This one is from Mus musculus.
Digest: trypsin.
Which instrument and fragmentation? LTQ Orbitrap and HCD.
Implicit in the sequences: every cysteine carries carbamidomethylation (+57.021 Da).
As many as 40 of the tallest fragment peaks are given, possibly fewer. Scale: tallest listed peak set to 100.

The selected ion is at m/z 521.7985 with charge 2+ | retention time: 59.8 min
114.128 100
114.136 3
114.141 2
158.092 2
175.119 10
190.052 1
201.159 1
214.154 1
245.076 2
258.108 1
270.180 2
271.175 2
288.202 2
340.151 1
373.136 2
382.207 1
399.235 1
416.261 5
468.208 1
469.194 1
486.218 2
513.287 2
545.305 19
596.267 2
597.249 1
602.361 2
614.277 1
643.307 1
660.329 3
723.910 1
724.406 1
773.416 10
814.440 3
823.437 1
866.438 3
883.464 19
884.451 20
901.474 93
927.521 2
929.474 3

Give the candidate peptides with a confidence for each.
[Dimethyl]-LQIDEQLR (prob. 90%)

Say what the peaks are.
114.128 is a1; 158.092 is y1-NH3; 175.119 is y1; 245.076 is DE internal; 258.108 is EQ internal; 270.180 is b2; 271.175 is y2-NH3; 288.202 is y2; 373.136 is DEQ internal; 399.235 is y3-NH3; 416.261 is y3; 486.218 is QIDE internal; 513.287 is parent-NH3(2+); 545.305 is y4; 643.307 is y5-NH3; 660.329 is y5; 773.416 is y6; 883.464 is y7-H2O; 884.451 is y7-NH3; 901.474 is y7